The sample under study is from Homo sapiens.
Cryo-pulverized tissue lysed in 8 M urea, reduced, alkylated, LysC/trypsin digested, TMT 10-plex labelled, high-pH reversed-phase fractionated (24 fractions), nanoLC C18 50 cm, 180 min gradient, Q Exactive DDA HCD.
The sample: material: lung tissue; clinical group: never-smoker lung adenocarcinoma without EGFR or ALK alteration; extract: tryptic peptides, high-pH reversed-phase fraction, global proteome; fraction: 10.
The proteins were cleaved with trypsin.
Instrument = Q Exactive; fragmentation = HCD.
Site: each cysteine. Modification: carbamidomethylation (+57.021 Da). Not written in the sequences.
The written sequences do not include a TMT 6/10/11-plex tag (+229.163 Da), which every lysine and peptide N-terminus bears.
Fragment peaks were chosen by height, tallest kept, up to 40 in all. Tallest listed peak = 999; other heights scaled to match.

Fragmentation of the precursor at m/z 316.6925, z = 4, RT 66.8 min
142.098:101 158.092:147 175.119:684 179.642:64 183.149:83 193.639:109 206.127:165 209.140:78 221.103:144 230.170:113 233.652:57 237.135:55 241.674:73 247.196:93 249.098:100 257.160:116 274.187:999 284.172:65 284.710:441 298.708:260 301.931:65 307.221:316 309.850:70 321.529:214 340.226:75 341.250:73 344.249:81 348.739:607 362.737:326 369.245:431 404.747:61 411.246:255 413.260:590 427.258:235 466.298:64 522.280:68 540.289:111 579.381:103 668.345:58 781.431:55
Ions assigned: 158.092 is y1-NH3; 175.119 is y1; 193.639 is b1 2+; 206.127 is y3 2+; 209.140 is internal HV-CO; 230.170 is cleaved tag; 233.652 is b2-NH3 2+; 237.135 is internal HV; 257.160 is y2-NH3; 274.187 is y2; 298.708 is b3 2+; 362.737 is b4 2+; 411.246 is y3; 427.258 is b5 2+; 466.298 is b2-NH3; 522.280 is y4-H2O; 540.289 is y4; 579.381 is b3-NH3; 668.345 is y5; 781.431 is y6
Proposed sequence: RPLQEHVR (prob. 0.99)
Mods: only the fixed ones
Chemical formula: C52[13C]4H95N18[15N]O14
Calculated monoisotopic mass: 1262.7410 Da
Matched intensity: 52%
Bond coverage: 7 of 7
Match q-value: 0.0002
Precursor neutral mass: 1262.741 Da
Order not shown by the fragments: none